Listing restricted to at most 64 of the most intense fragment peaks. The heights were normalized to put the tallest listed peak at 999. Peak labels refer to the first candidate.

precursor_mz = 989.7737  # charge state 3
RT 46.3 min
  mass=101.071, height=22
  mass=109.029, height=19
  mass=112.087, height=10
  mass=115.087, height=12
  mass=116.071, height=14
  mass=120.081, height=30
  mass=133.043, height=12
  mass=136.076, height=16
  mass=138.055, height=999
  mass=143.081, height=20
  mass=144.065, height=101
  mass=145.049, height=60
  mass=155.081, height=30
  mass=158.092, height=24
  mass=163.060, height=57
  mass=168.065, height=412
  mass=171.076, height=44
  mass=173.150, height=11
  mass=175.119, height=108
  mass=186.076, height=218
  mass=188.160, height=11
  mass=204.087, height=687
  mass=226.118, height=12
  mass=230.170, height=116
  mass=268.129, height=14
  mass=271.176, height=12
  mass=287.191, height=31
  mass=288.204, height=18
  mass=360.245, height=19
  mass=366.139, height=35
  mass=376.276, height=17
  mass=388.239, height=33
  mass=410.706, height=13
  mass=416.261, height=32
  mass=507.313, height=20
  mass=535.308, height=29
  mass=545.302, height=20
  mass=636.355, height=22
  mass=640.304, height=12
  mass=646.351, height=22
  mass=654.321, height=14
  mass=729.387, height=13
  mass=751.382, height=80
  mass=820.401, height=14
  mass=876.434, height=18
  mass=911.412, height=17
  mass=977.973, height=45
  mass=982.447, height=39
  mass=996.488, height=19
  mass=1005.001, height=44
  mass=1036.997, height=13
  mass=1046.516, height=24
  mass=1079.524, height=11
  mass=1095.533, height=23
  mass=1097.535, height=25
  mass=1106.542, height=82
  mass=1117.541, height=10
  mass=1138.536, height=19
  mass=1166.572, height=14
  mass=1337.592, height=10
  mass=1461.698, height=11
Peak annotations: 138.055 ox HexNAc fragment; 204.087 ox HexNAc; 168.065 ox HexNAc-2H2O; 186.076 ox HexNAc-H2O; 230.170 intact tag; 175.119 y1+; 144.065 ox HexNAc fragment; 751.382 b5+; 982.447 b7+; 366.139 ox HexHexNAc; 388.239 b2+; 416.261 y3+; 287.191 b1+; 120.081 imm. F; 535.308 b3+; 158.092 y1-NH3+; 1095.533 b8+; 646.351 y5+; 636.355 b4+; 101.071 imm. Q; 507.313 a3+; 545.302 y4+; 1138.536 Y1++; 360.245 a2+; 288.204 y2+; 911.412 b6+; 1166.572 b9+; 729.387 y6-CH4SO+; 1036.997 Y0++; 133.043 imm. C(cam); 271.176 y2-NH3+; 112.087 imm. R-NH3
Proposed sequence: (tmt)-GTFTDC(cam)ALAN(HexNAc2Hex3)M(ox)TEQIR picked at isotope +2 (0.90)
Chemical formula: C117[13C]4H198N25[15N]O55S2 | Order not fixed by the main ion series: N10-M11

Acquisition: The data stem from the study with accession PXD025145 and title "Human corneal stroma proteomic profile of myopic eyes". The sample originates from Homo sapiens. Cross-sectional case-control study comparing the corneal stroma proteome of eyes with low versus high myopia, using lenticules removed during small incision lenticule extraction surgery. Nine eyes per group were pooled into three mixtures per group, labelled with TMT and analysed together in one multiplex split into fractions; key proteins were validated by PRM. The sample: run type: fraction series; material: corneal stroma tissue (surgical lenticule); clinical group: myopia; tmt channels: low myopia (3 pools) and high myopia (3 pools); fraction: fraction 5. Enzymatic digestion was performed using trypsin. MS/MS on Q Exactive, fragmentation by HCD.